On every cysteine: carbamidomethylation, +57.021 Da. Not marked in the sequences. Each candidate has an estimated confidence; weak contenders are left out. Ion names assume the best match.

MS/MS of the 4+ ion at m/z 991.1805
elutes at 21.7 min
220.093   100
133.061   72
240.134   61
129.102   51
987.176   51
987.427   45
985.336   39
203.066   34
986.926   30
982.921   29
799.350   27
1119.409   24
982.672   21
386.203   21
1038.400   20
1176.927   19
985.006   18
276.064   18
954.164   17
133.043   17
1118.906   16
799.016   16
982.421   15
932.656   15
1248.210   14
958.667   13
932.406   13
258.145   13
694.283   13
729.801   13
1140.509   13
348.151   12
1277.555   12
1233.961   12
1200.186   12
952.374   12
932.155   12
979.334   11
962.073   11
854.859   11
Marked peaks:
133.061 y1 +N
220.093 y2 +S
348.151 y3 +Q
258.145 b2 +EK
386.203 b3 +Q
854.859 b15²⁺
1140.509 b20²⁺
799.016 b21³⁺ +N(deam)
962.073 b26³⁺
1248.210 b34³⁺
203.066 y2-NH3
240.134 b2-H2O
986.926 precursor-NH3⁴⁺
799.350 b21³⁺ M+1
987.176 precursor-NH3⁴⁺ M+1
987.427 precursor-NH3⁴⁺ M+2
Best hit: EKQSEDTNTESKESDTKNEVN(deam)GTSEDIKSEGDTQSN
How sure: 80%
Could also be: EKQSEDTNTESKESDTKNEVNGTSEDIKSEGDTQ(deam)SN (confidence 5%); anything else (confidence 15%)
Protein match: Luc7-like protein 3 (LUC7L3, O95232)

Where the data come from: The sample was obtained from Homo sapiens. The sample: method: strong cation exchange fractionation; extract: strong cation exchange peptide fraction; fraction: SCX fraction 3. How were the ions fragmented? By HCD.